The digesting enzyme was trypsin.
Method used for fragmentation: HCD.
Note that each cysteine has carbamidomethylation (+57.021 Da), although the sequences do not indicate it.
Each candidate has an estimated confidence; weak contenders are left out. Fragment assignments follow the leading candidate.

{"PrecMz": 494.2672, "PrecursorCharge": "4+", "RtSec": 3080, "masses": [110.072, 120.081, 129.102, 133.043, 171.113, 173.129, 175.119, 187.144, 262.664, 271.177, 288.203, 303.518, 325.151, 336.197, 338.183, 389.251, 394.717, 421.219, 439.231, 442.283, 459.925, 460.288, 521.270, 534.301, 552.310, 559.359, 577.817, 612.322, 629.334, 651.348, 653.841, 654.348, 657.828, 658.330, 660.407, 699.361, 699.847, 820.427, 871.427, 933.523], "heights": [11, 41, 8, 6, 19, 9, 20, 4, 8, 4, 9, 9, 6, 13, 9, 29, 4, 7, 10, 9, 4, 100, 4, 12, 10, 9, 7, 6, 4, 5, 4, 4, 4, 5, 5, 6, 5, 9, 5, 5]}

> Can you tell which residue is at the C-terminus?
Arginine, R.

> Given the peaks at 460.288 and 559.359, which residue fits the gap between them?
It works out to 99.071, which fits valine (V) (residue mass 99.068).

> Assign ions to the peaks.
175.119 y1 +R; 288.203 y2 +L; 389.251 y3 +T; 460.288 y4 +A; 559.359 y5 +V; 660.407 y6 +T; 820.427 y7 +C; 933.523 y8 +L; 338.183 b3 +SLH; 439.231 b4 +T; 552.310 b5 +L; 871.427 b8 +FGD; 521.270 b9++ +K[Acetyl]; 577.817 b10++ +L; 657.828 b11++ +C; 271.177 y2-NH3; 442.283 y4-H2O; 629.334 y11-H2O++; 421.219 b4-H2O; 534.301 b5-H2O; 699.361 b12-H2O++; 699.847 b12-NH3++; 173.129 a2; 171.113 int VA; 110.072 imm. H; 120.081 imm. F; 133.043 imm. C(cam); 658.330 b11++ isotope

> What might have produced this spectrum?
SLHTLFGDK[Acetyl]LCTVATLR
Certainty: 90%
Close rivals: n/a

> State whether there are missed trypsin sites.
Missed cleavages: none.

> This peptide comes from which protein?
Albumin (ALB, P02768), residues 89 to 105.